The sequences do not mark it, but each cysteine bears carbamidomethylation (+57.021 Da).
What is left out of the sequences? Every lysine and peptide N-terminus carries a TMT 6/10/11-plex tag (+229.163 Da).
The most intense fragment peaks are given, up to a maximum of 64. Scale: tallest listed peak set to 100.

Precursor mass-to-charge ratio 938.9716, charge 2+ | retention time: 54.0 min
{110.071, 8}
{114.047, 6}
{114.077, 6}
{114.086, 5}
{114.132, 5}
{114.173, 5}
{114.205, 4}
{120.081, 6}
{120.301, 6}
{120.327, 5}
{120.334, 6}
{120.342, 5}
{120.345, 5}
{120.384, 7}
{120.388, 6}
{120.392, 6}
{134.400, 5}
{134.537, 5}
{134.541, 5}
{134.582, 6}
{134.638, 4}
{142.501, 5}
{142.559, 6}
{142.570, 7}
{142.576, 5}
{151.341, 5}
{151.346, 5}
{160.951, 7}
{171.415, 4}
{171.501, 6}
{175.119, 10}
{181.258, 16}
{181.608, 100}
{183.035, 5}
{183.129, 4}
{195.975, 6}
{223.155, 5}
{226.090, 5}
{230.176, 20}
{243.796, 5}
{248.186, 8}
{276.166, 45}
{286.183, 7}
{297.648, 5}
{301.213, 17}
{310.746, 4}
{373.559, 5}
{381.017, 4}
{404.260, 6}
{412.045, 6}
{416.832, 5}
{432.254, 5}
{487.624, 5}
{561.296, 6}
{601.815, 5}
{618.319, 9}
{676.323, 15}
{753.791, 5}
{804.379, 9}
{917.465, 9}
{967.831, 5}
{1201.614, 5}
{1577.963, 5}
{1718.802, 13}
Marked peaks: 276.166 [y2]; 301.213 [b1]; 676.323 [b4]; 175.119 [y1]; 618.319 [y5]; 804.379 [b5]; 917.465 [b6]; 404.260 [a2]; 561.296 [b3]; 432.254 [b2]; 1201.614 [y10]
Putative peptide: AMEDQIINDLNDTR
Chance of being right: 99%
Calculated mass: 1875.9199 Da | Precursor mass error: +4.6 ppm | Explained intensity: 25% | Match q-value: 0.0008 | Protein match: Anaerobic ribonucleoside-triphosphate reductase-activating protein (nrdG, P0A9N9) | Position in protein: 50-63 | Observed mass: 1875.929 Da

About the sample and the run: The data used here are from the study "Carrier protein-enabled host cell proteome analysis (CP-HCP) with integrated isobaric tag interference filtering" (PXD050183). Sample source (organism): Escherichia coli. Sample conditions: strain: DH5-alpha; material: cell lysate digest; medium: LB broth. The sample was digested using trypsin. Fragmentation was carried out by HCD, with Orbitrap Fusion as the instrument.